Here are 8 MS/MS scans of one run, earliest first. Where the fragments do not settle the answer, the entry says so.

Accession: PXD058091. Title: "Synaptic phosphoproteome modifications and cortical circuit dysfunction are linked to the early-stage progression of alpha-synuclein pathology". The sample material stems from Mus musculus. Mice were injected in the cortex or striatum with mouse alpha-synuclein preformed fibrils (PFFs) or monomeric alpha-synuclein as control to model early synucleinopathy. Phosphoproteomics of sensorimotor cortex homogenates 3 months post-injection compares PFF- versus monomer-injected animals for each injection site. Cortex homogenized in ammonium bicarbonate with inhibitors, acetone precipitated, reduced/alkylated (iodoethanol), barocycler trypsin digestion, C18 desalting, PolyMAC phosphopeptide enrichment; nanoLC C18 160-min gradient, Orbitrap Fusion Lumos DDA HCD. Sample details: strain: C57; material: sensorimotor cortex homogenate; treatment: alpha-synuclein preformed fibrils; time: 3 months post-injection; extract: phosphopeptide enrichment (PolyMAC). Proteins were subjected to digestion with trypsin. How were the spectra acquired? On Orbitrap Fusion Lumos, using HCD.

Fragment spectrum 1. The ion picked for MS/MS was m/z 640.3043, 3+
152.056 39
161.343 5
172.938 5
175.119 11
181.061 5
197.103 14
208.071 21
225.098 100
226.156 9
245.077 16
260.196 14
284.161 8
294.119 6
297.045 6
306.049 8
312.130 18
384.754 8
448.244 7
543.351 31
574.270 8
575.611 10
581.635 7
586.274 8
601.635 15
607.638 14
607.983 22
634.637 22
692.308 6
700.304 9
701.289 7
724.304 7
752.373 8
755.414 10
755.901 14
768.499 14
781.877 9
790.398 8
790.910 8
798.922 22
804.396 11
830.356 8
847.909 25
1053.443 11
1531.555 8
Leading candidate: SHSSQNSQQS[+79.9663]PKPSVIK
Match confidence: 75%
Alternative assignments: SHSSQNS[+79.9663]QQSPKPSVIK (confidence 10%)
Too few site-determining ions to place the modification firmly.
Peak labels for the leading candidate: 260.196 (y2), 543.351 (y5), 768.499 (y7), 384.754 (y7^2), 804.396 (y14^2), 847.909 (y15^2), 225.098 (b2), 312.130 (b3), 830.356 (b15^2), 798.922 (y15-H3PO4^2), 294.119 (b3-H2O), 1053.443 (b10-H3PO4), 197.103 (a2), 634.637 (parent-NH3^3), 226.156 (int PK), 284.161 (int PSV)

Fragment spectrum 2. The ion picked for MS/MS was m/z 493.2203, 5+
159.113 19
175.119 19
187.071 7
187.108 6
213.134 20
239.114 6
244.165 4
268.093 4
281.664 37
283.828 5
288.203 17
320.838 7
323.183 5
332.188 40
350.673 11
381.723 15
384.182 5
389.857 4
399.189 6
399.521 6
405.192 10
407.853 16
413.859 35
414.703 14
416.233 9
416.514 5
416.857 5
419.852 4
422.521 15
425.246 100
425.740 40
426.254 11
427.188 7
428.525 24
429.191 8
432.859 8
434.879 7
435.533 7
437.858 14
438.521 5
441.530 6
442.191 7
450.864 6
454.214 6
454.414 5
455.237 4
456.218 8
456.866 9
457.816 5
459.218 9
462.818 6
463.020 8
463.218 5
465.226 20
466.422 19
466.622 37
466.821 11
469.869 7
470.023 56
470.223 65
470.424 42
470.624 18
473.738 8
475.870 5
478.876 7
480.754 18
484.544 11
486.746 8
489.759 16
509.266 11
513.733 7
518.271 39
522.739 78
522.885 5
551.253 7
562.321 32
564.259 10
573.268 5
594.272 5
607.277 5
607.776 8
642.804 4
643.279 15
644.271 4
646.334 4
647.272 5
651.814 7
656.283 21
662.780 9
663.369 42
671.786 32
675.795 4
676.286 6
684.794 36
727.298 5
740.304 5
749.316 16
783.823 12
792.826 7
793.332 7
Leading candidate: ERREEQTDT[+79.9663]SDGESVTHHIR
Match confidence: 50%
Alternative assignments: ERREEQTDTS[+79.9663]DGESVTHHIR (confidence 35%); ERREEQT[+79.9663]DTSDGESVTHHIR (confidence 10%)
Too few site-determining ions to place the modification firmly.
Peak labels for the leading candidate: 175.119 (y1), 288.203 (y2), 213.134 (y3^2), 562.321 (y4), 281.664 (y4^2), 663.369 (y5), 332.188 (y5^2), 381.723 (y6^2), 283.828 (y7^3), 489.759 (y8^2), 518.271 (y9^2), 350.673 (b5^2), 414.703 (b6^2), 465.226 (b7^2), 522.739 (b8^2), 323.183 (y5-H2O^2), 416.233 (y7-H2O^2), 480.754 (y8-H2O^2), 509.266 (y9-H2O^2), 456.218 (b7-H2O^2), 513.733 (b8-H2O^2), 564.259 (b9-H3PO4^2), 607.776 (b10-H3PO4^2)

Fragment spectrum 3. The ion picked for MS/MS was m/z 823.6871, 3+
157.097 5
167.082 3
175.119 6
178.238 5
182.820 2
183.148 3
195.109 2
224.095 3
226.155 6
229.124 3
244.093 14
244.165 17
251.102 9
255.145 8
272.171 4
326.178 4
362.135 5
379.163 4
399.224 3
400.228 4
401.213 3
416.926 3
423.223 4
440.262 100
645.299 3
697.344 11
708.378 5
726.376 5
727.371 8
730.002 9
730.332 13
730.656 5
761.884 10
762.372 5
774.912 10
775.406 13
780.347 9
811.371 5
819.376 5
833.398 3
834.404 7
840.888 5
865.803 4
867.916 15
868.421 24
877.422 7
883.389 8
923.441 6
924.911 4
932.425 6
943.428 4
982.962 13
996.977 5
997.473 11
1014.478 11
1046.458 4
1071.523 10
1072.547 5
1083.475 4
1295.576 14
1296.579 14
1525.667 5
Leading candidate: GADYTEPDS[+79.9663]PREPPGGAHDPAPR
Match confidence: 99%
Elemental formula: C101H150N31O40P; Calculated monoisotopic mass: 2468.0394 Da; Explained intensity: 42%
Peak labels: 175.119 (y1), 272.171 (y2), 440.262 (y4), 877.422 (y9), 1071.523 (y11), 727.371 (y14^2), 244.093 (b3), 255.145 (y2-NH3), 326.178 (y3-NH3), 761.884 (y15-H3PO4^2), 867.916 (y17-H3PO4^2), 982.962 (y19-H3PO4^2), 868.421 (y17-H3PO4^2 isotope)

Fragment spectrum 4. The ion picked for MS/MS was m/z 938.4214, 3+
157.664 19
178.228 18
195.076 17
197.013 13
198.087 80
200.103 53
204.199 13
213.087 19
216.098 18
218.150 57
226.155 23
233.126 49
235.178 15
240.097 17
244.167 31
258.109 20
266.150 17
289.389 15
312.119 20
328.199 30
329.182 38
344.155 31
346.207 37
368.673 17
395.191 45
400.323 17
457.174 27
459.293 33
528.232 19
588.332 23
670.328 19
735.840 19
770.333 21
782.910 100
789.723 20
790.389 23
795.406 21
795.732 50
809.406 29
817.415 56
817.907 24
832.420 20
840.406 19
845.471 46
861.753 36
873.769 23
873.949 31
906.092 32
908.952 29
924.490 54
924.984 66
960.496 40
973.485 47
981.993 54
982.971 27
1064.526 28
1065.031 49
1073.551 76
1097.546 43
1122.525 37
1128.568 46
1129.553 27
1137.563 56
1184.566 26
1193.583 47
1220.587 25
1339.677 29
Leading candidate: GSAQES[+79.9663]LDTIS[+79.9663]PKNQHDEKELQAK
Match confidence: 98%
Elemental formula: C110H183N33O49P2; Calculated monoisotopic mass: 2812.2318 Da; Explained intensity: 43%
Peak labels: 218.150 (y2), 346.207 (y3), 459.293 (y4), 588.332 (y5), 845.471 (y7), 960.496 (y8), 1097.546 (y9), 1339.677 (y11), 670.328 (y11^2), 782.910 (y13^2), 973.485 (y16^2), 216.098 (b3), 344.155 (b4), 328.199 (y3-H2O), 329.182 (y3-NH3), 817.415 (y14-H3PO4^2), 873.949 (y15-H3PO4^2), 924.490 (y16-H3PO4^2), 981.993 (y17-H3PO4^2), 198.087 (b3-H2O), 770.333 (b8-H3PO4), 924.984 (y16-H3PO4^2 isotope)

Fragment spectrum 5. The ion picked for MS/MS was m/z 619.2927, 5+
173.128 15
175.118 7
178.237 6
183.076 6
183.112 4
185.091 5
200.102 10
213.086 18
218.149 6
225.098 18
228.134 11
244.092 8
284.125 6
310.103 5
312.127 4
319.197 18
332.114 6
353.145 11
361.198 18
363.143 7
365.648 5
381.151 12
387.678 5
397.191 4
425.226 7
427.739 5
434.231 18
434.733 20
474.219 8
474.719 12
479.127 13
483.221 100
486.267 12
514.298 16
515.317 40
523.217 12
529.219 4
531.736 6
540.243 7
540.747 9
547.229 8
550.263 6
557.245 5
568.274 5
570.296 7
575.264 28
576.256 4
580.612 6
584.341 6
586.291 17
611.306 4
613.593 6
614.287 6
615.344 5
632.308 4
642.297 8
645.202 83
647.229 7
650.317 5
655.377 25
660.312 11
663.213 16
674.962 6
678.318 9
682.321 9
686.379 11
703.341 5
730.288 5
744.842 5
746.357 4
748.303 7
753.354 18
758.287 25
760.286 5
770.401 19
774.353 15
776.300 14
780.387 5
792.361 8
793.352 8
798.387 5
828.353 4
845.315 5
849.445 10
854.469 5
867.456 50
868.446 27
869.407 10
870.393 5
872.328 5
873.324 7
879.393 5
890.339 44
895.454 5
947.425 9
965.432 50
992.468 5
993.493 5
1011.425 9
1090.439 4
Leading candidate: AQPSDNAPEKGNKS[+79.9663]PSPPPDGSPAATPEIR
Match confidence: 20%
Alternative assignments: AQPSDNAPEKGNKSPS[+79.9663]PPPDGSPAATPEIR (confidence 20%); AQPSDNAPEKGNKSPSPPPDGS[+79.9663]PAATPEIR (confidence 10%); AQPS[+79.9663]DNAPEKGNKSPSPPPDGSPAATPEIR (confidence 5%)
Too few site-determining ions to place the modification firmly.
Peak labels for the leading candidate: 175.118 (y1), 514.298 (y4), 615.344 (y5), 686.379 (y6), 854.469 (y8), 427.739 (y8^2), 200.102 (b2), 183.076 (b2-NH3), 660.312 (b13-H2O^2)

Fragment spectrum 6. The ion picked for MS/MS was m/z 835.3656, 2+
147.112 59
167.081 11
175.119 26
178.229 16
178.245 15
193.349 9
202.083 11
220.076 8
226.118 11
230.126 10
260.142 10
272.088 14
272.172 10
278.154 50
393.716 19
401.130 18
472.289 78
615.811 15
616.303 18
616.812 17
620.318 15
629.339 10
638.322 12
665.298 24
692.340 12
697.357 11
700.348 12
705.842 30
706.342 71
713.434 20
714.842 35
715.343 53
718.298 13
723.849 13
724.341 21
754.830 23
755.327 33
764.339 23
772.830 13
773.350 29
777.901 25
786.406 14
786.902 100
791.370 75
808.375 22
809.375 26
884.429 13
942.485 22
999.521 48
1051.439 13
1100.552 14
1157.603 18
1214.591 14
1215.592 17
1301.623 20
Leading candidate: SNS[+79.9663]SGGTGGGDLQPSLR
Match confidence: 50%
Alternative assignments: SNSS[+79.9663]GGTGGGDLQPSLR (confidence 35%); S[+79.9663]NSSGGTGGGDLQPSLR (confidence 10%)
Too few site-determining ions to place the modification firmly.
Peak labels for the leading candidate: 175.119 (y1), 472.289 (y4), 713.434 (y6), 942.485 (y9), 999.521 (y10), 1100.552 (y11), 1157.603 (y12), 1214.591 (y13), 1301.623 (y14), 202.083 (b2), 1215.592 (y13 isotope)

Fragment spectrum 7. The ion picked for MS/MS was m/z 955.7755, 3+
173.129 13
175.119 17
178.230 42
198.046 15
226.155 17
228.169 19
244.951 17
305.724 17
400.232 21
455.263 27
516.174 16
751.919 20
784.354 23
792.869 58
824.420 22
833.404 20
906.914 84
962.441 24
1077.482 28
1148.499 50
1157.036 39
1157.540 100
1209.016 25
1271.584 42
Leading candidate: VKSGT[+79.9663]PPRPGSVTNMQADEC[+57.0215]TATPQR
Match confidence: 55%
Alternative assignments: VKS[+79.9663]GTPPRPGSVTNMQADEC[+57.0215]TATPQR (confidence 30%)
Too few site-determining ions to place the modification firmly.
Peak labels for the leading candidate: 175.119 (y1), 400.232 (y3), 833.404 (y7), 962.441 (y8), 1077.482 (y9), 1148.499 (y10), 1157.036 (y21^2), 228.169 (b2), 455.263 (b5-H3PO4), 1157.540 (y21^2 isotope)

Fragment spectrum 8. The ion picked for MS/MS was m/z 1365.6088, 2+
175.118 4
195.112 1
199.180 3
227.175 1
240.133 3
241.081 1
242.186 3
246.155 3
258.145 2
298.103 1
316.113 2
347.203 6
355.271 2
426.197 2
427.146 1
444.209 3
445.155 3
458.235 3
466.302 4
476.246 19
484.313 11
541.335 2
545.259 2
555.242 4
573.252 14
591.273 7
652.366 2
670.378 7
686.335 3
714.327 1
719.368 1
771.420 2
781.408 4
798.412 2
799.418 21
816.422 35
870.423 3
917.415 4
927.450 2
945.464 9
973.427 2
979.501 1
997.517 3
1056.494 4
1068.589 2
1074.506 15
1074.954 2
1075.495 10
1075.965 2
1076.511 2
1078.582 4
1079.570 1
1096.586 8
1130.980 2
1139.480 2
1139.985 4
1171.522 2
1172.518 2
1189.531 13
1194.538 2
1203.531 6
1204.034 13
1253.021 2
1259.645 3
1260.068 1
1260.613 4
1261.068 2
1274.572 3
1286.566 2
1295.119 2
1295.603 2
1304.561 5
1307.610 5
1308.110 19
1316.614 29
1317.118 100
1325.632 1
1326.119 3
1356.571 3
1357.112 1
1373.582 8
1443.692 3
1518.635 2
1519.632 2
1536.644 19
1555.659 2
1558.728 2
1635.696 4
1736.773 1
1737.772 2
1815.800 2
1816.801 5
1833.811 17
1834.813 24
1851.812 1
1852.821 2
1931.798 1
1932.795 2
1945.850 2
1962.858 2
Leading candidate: LLKEGEEPTVYS[+79.9663]DDEEPKDETAR
Match confidence: 99%
Elemental formula: C112H177N28O49P; Calculated monoisotopic mass: 2729.1957 Da; Explained intensity: 63%
Peak labels: 175.118 (y1), 246.155 (y2), 347.203 (y3), 476.246 (y4), 591.273 (y5), 719.368 (y6), 816.422 (y7), 945.464 (y8), 1074.506 (y9), 1189.531 (y10), 1304.561 (y11), 1931.798 (y16), 227.175 (b2), 355.271 (b3), 484.313 (b4), 541.335 (b5), 670.378 (b6), 799.418 (b7), 997.517 (b9), 1096.586 (b10), 1259.645 (b11), 458.235 (y4-H2O), 798.412 (y7-H2O), 927.450 (y8-H2O), 1056.494 (y9-H2O), 1171.522 (y10-H2O), 1373.582 (y12-H3PO4), 1536.644 (y13-H3PO4), 1736.773 (y15-H3PO4), 1833.811 (y16-H3PO4), 917.415 (y16-H3PO4^2), 1962.858 (y17-H3PO4), 1074.954 (y19-H3PO4^2), 1139.480 (y20-H3PO4^2), 1203.531 (y21-H3PO4^2), 1260.068 (y22-H3PO4^2), 466.302 (b4-H2O), 652.366 (b6-H2O), 781.408 (b7-H2O), 979.501 (b9-H2O), 1078.582 (b10-H2O), 1079.570 (b10-NH3), 1443.692 (b13-H3PO4), 1558.728 (b14-H3PO4), 1816.801 (b16-H3PO4), 199.180 (a2), 771.420 (a7), 1068.589 (a10), 1316.614 (parent-H3PO4^2), 240.133 (int KE-H2O), 242.186 (int LK), 258.145 (int KE), 298.103 (int EGE-H2O), 316.113 (int EGE), 444.209 (int KEGE), 445.155 (int EGEE), 1139.985 (y20-H3PO4^2 isotope), 1172.518 (y10-H2O isotope), 1204.034 (y21-H3PO4^2 isotope), 1737.772 (y15-H3PO4 isotope), 1834.813 (y16-H3PO4 isotope), 1932.795 (y16 isotope)